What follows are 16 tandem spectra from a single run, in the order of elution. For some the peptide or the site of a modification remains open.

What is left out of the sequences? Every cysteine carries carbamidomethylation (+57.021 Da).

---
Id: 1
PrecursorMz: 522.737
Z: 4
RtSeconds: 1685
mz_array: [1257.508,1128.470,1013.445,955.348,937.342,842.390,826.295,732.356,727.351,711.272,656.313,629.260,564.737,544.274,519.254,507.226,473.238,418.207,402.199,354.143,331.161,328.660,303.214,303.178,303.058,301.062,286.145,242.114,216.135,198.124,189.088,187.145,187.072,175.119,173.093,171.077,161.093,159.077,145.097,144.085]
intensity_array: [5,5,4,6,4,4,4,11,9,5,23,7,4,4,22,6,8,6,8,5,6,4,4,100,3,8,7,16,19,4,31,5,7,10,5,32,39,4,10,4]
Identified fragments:
175.119 → y1 +R
303.178 → y2 +Q
418.207 → y3 +D
519.254 → y4 +T
656.313 → y5 +H
328.660 → y5(2+)
727.351 → y6 +A
1013.445 → y9 +GNN(+0.98)
507.226 → y9(2+)
1128.470 → y10 +D
564.737 → y10(2+)
1257.508 → y11 +E
629.260 → y11(2+)
189.088 → b2 +ST
331.161 → b4 +AA
732.356 → b8
171.077 → b2-H2O
242.114 → b3-H2O
161.093 → a2
145.097 → TA-CO internal
159.077 → AS internal
173.093 → TA internal
187.072 → DA internal
198.124 → SK-H2O internal
216.135 → SK internal
354.143 → HTD internal
402.199 → ASKD internal
Best candidate: STAASKDAVEDGNN(+0.98)AHTDQR
Assignment confidence: 75%
Lower-ranked matches: STAASKDAVEDGN(+0.98)NAHTDQR (prob. 25%)

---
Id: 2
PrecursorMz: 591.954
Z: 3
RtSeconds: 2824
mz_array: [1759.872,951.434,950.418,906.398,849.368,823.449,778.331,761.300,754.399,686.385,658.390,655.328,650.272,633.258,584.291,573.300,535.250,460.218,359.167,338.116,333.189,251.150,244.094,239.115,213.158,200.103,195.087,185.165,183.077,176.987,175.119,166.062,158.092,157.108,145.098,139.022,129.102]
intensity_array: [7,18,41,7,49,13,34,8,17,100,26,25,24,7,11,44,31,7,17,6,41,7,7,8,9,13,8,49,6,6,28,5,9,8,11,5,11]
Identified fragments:
175.119 → y1 +R
333.189 → y3 +AS
535.250 → y5 +SD
650.272 → y6 +D
778.331 → y7 +Q
849.368 → y8 +A
950.418 → y9 +T
359.167 → b3 +RSD
460.218 → b4 +T
573.300 → b5 +L
686.385 → b6 +L
823.449 → b7 +H
157.108 → y1-H2O
158.092 → y1-NH3
633.258 → y6-NH3
761.300 → y7-NH3
658.390 → a6
200.103 → AQ internal
239.115 → HT internal
244.094 → QD internal
251.150 → LH internal
Best candidate: RSDTLLHTAQDSDASR with an M+1 precursor
Assignment confidence: 99%
Formula: C70H117N25O29
Share of listed intensity explained: 72%
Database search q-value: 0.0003

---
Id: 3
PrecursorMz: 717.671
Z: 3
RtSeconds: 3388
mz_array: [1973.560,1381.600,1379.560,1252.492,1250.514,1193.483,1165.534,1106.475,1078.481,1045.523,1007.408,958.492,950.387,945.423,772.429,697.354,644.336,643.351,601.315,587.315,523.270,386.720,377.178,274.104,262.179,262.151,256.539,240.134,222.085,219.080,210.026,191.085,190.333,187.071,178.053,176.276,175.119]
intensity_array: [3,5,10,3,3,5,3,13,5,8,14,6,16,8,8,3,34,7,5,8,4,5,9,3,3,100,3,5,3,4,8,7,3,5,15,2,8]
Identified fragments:
175.119 → y1 +R
262.151 → y2 +S
377.178 → y3 +N(+0.98)
587.315 → y5 +PL
644.336 → y6 +G
772.429 → y7 +K
386.720 → y7(2+)
958.492 → y9 +GE
1045.523 → y10 +S
523.270 → y10(2+)
601.315 → y12(2+) +GV
219.080 → b2 +SM
950.387 → b8
1007.408 → b9 +G
1106.475 → b10 +V
1379.560 → b13 +SGE
945.423 → b18(2+)
191.085 → a2
1078.481 → a10
187.071 → GE internal
274.104 → TDG internal
Best candidate: SMEERTTDGVSGEKGPLN(+0.98)SR
Assignment confidence: 99%
Formula: C85H143N27O36S
Share of listed intensity explained: 79%
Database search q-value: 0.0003

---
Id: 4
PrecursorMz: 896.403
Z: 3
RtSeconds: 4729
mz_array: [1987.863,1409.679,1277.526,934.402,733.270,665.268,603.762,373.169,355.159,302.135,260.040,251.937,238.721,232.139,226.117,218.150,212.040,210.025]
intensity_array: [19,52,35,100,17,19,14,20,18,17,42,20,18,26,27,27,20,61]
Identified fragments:
232.139 → y2 +GR
665.268 → y6
934.402 → y9 +PTA
1409.679 → y14
373.169 → b4
1277.526 → b13
226.117 → b3-H2O
355.159 → b4-H2O
302.135 → TAE internal
Best candidate: ATAETAAGGYCHSPPPALPTATGCDGR with an M+1 precursor
Assignment confidence: 60%

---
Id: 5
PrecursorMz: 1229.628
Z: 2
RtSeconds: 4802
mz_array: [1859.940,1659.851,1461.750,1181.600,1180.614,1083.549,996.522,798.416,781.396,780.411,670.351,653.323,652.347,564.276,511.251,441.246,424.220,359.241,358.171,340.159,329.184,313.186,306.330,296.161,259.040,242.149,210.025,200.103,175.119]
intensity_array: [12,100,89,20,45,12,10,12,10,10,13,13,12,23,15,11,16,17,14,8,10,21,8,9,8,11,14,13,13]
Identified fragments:
175.119 → y1 +R
359.241 → y3 +LA
1083.549 → y9
1180.614 → y10 +P
1461.750 → y13 +PPS
1659.851 → y15 +PT
200.103 → b2 +QA
313.186 → b3 +L
441.246 → b4 +Q
670.351 → b7 +SAA
798.416 → b8 +Q
996.522 → b10 +PT
296.161 → b3-NH3
424.220 → b4-NH3
511.251 → b5-NH3
652.347 → b7-H2O
653.323 → b7-NH3
780.411 → b8-H2O
781.396 → b8-NH3
242.149 → LQ internal
329.184 → LQS internal
358.171 → QSAA internal
Best candidate: QALQSAAQPTPPSPPQQQQDLAR with an M+1 precursor
Assignment confidence: 90%
Formula: C104H169N33O36
Share of listed intensity explained: 84%
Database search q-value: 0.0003

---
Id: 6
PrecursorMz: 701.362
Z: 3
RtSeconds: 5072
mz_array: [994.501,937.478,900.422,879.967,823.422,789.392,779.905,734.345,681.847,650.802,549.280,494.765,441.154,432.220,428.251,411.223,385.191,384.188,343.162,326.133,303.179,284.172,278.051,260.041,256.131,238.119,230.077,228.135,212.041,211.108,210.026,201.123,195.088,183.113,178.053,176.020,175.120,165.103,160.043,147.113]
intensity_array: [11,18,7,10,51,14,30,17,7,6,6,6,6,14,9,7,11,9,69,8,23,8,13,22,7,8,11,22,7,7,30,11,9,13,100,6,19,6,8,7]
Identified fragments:
175.120 → y1 +R
303.179 → y2 +Q
432.220 → y3 +E
494.765 → y8(2+)
681.847 → y11(2+) +MKD
779.905 → y13(2+) +PV
823.422 → y14(2+) +S
879.967 → y15(2+) +I
937.478 → y16(2+) +D
994.501 → y17(2+) +N
228.135 → b2 +LN
343.162 → b3 +D
211.108 → b2-NH3
326.133 → b3-NH3
183.113 → IS-H2O internal
201.123 → IS internal
230.077 → ND internal
428.251 → KDAI internal
Best candidate: LNDISPVMKDAIRTDEQR with an M+1 precursor
Assignment confidence: 99%
Formula: C87H149N27O31S
Share of listed intensity explained: 52%
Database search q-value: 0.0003

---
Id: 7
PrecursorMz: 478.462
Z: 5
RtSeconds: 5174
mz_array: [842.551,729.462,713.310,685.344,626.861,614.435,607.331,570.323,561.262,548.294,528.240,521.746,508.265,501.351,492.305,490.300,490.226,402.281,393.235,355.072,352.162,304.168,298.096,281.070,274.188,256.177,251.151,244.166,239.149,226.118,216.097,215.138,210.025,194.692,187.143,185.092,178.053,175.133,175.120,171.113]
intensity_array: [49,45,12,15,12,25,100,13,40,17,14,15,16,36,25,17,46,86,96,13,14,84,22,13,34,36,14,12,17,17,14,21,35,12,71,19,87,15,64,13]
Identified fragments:
175.120 → y1 +R
274.188 → y2 +V
402.281 → y3 +K
501.351 → y4 +V
614.435 → y5 +I
729.462 → y6 +D
842.551 → y7 +L
490.300 → y8(2+) +H
570.323 → y9(2+) +C
626.861 → y10(2+) +L
256.177 → b2 +VR
393.235 → b3 +H
492.305 → b4 +V
607.331 → b5 +D
304.168 → b5(2+)
239.149 → b2-NH3
185.092 → PS internal
216.097 → TN internal
251.151 → HL internal
298.096 → CH internal
352.162 → HVD internal
508.265 → RHVD internal
528.240 → PSTNQ internal
Best candidate: VRHVDPSTNQLCHLDIVKVR with an M+2 precursor
Assignment confidence: 95%
Formula: C102H172N34O30S
Share of listed intensity explained: 65%
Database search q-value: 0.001

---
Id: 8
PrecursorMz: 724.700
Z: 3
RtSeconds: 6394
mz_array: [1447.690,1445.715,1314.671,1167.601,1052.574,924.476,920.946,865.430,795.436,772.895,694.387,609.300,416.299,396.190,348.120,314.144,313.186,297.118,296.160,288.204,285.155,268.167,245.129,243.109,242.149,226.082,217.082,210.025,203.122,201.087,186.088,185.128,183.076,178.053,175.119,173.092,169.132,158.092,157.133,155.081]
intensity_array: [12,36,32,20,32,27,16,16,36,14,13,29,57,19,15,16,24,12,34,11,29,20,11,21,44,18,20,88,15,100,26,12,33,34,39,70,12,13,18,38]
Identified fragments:
175.119 → y1 +R
288.204 → y2 +L
416.299 → y3 +K
694.387 → y5 +YD
795.436 → y6 +T
924.476 → y7 +E
1052.574 → y8 +K
1167.601 → y9 +D
1314.671 → y10 +F
1445.715 → y11 +M
772.895 → y12(2+) +V
865.430 → y14(2+) +NA
201.087 → b2 +EA
158.092 → y1-NH3
920.946 → y15-NH3(2+)
183.076 → b2-H2O
296.160 → b3-H2O
609.300 → b6-H2O
173.092 → a2
157.133 → AL-CO internal
185.128 → AL internal
186.088 → NA internal
242.149 → LQ internal
243.109 → QN internal
285.155 → NAV internal
313.186 → ALQ internal
314.144 → QNA internal
Best candidate: EALQNAVMFDKETYDKLR with an M+1 precursor
Assignment confidence: 99%
Formula: C95H151N25O31S
Share of listed intensity explained: 72%
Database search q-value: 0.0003

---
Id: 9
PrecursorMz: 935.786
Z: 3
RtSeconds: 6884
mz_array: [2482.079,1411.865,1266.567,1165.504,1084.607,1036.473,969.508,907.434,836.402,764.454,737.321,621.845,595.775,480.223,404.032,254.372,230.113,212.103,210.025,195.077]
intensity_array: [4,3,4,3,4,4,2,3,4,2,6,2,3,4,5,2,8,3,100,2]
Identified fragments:
480.223 → y4
737.321 → y6 +QE
836.402 → y7 +V
907.434 → y8 +A
1036.473 → y9 +E
1165.504 → y10 +E
1266.567 → y11 +T
230.113 → b2 +TQ
212.103 → b2-H2O
Best candidate: TQSSSYVLKNSQTLTEEAVQESSMR with an M+2 precursor
Assignment confidence: 80%
Lower-ranked matches: TQSSSYVLKN(+0.98)SQTLTEEAVQESSMR with an M+1 precursor (prob. 5%)

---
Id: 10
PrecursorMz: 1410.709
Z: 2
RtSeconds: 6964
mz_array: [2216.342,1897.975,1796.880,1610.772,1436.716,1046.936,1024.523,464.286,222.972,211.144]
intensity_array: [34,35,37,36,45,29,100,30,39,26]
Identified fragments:
1024.523 → y10
1436.716 → y14
1610.772 → y16 +SS
211.144 → b2 +LP
464.286 → b5 +PGV
Best candidate: LPPGVYHASSSLSSPSLDAPGYYAVAGR with an M+1 precursor
Assignment confidence: 60%

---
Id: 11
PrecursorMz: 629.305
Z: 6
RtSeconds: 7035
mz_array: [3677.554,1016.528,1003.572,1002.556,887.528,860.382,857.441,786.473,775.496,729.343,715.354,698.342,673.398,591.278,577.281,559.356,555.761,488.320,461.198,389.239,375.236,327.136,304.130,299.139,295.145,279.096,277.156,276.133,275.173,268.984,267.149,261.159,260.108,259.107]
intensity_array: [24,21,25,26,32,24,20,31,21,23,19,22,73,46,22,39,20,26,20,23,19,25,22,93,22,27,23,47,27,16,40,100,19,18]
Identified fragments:
389.239 → y3 +LEK
1016.528 → y8
857.441 → y14(2+)
698.342 → y17(3+) +TYD
261.159 → b2 +LF
555.761 → b9(2+)
591.278 → b10(2+) +A
Best candidate: LFFQHQGDHALYYGTYDEPSRLDEDRVQLEK with an M+1 precursor
Assignment confidence: 90%
Formula: C169H245N45O54
Share of listed intensity explained: 24%
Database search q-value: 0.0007

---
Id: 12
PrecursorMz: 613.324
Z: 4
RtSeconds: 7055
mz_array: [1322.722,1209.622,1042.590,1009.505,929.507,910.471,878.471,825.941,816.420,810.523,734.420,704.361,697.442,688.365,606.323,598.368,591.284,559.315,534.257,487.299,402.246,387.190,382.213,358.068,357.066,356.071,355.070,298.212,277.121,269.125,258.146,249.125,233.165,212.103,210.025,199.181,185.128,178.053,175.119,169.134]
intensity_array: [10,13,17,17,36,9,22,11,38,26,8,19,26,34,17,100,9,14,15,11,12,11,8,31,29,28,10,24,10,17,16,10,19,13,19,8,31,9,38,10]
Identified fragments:
175.119 → y1 +R
606.323 → y5
734.420 → y6 +K
878.471 → y8 +GS
1009.505 → y9 +M
1209.622 → y11 +SL
1322.722 → y12 +I
688.365 → y20(3+)
258.146 → b3 +SGI
387.190 → b4 +E
534.257 → b5 +F
704.361 → b7 +IG
816.420 → y16-NH3(2+)
Best candidate: SGIEFIGPPASAISLMGSKSESKR with an M+1 precursor
Assignment confidence: 90%
Formula: C106H177N29O35S
Share of listed intensity explained: 32%
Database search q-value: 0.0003

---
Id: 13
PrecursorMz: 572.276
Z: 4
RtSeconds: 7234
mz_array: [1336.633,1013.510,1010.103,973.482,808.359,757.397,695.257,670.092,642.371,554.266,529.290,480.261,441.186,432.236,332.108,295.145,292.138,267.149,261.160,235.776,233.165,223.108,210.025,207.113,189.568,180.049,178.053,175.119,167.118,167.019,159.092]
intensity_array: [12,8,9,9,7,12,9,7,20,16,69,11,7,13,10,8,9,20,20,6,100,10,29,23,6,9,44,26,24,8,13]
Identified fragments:
175.119 → y1 +R
432.236 → y3 +AW
529.290 → y4 +P
642.371 → y5 +I
757.397 → y6 +D
973.482 → y8 +TD
1336.633 → y11 +PEH
261.160 → b2 +LF
233.165 → a2
267.149 → FF-CO internal
292.138 → GPH internal
295.145 → FF internal
332.108 → TDD internal
159.092 → immonium W
Best candidate: LFFSYGPHPEHTDDIPAWR with an M+1 precursor
Assignment confidence: 90%
Formula: C108H145N27O29
Share of listed intensity explained: 59%
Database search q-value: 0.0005

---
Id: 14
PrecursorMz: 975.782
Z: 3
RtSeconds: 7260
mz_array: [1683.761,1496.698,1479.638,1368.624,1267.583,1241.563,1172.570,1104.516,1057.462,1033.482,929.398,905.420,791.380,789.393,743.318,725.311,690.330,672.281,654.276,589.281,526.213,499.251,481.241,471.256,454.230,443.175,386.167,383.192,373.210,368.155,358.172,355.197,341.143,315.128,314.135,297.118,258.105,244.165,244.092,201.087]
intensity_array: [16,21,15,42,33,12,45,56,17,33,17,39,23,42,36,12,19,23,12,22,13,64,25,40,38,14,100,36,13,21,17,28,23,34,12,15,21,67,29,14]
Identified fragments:
244.165 → y2 +PK
373.210 → y3 +E
589.281 → y5 +SE
690.330 → y6 +T
791.380 → y7 +T
905.420 → y8 +N
1033.482 → y9 +Q
1104.516 → y10 +A
1267.583 → y11 +Y
1368.624 → y12 +T
1496.698 → y13 +Q
244.092 → b3 +GGE
315.128 → b4 +A
386.167 → b5 +A
499.251 → b6 +L
1241.563 → b13
355.197 → y3-H2O
297.118 → b4-H2O
368.155 → b5-H2O
481.241 → b6-H2O
358.172 → a5
471.256 → a6
201.087 → EA internal
314.135 → PDT internal
443.175 → PDTE internal
672.281 → PDTETQ internal
Best candidate: GGEAALPDTETQAWQTYAQNTTSEEPK with an M+2 precursor
Assignment confidence: 99%
Formula: C124H187N33O49
Share of listed intensity explained: 70%
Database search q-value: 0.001

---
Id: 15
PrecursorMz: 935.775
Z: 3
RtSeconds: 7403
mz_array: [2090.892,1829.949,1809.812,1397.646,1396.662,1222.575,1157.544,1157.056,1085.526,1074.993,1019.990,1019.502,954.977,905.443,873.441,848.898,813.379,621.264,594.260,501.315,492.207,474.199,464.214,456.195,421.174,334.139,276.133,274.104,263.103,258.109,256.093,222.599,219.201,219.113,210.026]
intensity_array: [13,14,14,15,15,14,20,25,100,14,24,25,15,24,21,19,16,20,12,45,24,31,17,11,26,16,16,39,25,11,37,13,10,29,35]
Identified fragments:
501.315 → y5
873.441 → y9
1085.526 → y11 +PD
1222.575 → y12 +H
1396.662 → y14 +SS
813.379 → y16(2+) +TQ
848.898 → y17(2+) +A
905.443 → y18(2+) +I
954.977 → y19(2+) +V
1019.502 → y20(2+) +E
1157.056 → y22(2+) +FQ
274.104 → b3 +GTD
421.174 → b4 +F
492.207 → b5 +A
256.093 → b3-H2O
474.199 → b5-H2O
621.264 → b6-H2O
464.214 → a5
219.113 → FA internal
258.109 → QE internal
263.103 → DF internal
276.133 → FQ internal
334.139 → DFA internal
Best candidate: GTDFAFQEVIATQSSHPDAGEDAALAR with an M+1 precursor
Assignment confidence: 98%
Formula: C120H182N34O44
Share of listed intensity explained: 76%
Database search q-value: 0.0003

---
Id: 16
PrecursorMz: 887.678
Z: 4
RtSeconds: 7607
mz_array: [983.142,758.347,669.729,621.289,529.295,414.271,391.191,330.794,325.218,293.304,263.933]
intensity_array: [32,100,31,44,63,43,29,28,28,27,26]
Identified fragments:
391.191 → y3 +SER
621.289 → y5 +TE
758.347 → y6 +H
414.271 → b4
529.295 → b5 +D
325.218 → b3-H2O
Best candidate: KTLADYGIDEFTRIDAIEENDHLQHTESER with an M+2 precursor
Assignment confidence: 60%

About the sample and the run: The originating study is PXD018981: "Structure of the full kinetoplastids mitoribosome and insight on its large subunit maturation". Species in the dataset: Leishmania tarentolae and Trypanosoma cruzi cruzi. Cryo-EM study of mitoribosomes purified from the kinetoplastid parasites Leishmania tarentolae and Trypanosoma cruzi. Proteomics of the purified mitoribosome samples identifies their protein composition. The two species are analysed separately, without a treatment comparison. Proteolysis was carried out with trypsin. Instrument: Q Exactive; fragmentation: HCD.